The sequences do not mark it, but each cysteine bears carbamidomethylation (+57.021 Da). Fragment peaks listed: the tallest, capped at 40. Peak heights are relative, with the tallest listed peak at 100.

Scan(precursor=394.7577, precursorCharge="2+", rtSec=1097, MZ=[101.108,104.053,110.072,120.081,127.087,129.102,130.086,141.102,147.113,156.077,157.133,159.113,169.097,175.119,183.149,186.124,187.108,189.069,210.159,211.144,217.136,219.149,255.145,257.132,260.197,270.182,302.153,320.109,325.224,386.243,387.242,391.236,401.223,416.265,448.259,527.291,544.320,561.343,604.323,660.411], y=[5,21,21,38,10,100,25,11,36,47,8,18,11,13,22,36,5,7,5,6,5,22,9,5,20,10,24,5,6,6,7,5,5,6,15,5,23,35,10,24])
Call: KVLGMLK [very strong]
Mods: none
Chemical formula: C36H69N9O8S
Matched intensity: 53%
Bonds covered: 6 of 6
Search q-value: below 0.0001
Protein match: Fungal lipase-type domain-containing protein (CHLRE_09g390615v5, A0A2K3DE56)
Explained peaks: 147.113 is y1 +K | 260.197 is y2 +L | 391.236 is y3 +M | 448.259 is y4 +G | 561.343 is y5 +L | 660.411 is y6 +V | 129.102 is y1-H2O | 130.086 is y1-NH3 | 544.320 is y5-NH3 | 210.159 is b2-H2O | 211.144 is b2-NH3 | 101.108 is a1 | 386.243 is prec-NH3^2 | 270.182 is internal VLG | 302.153 is internal LGM | 401.223 is internal VLGM | 104.053 is imm(M)

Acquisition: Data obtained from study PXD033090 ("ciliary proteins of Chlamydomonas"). This sample is of Chlamydomonas reinhardtii origin. Conditions of this sample: strain: 21gr (CC-1690, mt+); genotype: wild type; material: cilia. Proteins were digested with trypsin. Precursors were fragmented using HCD; instrument: Q Exactive HF.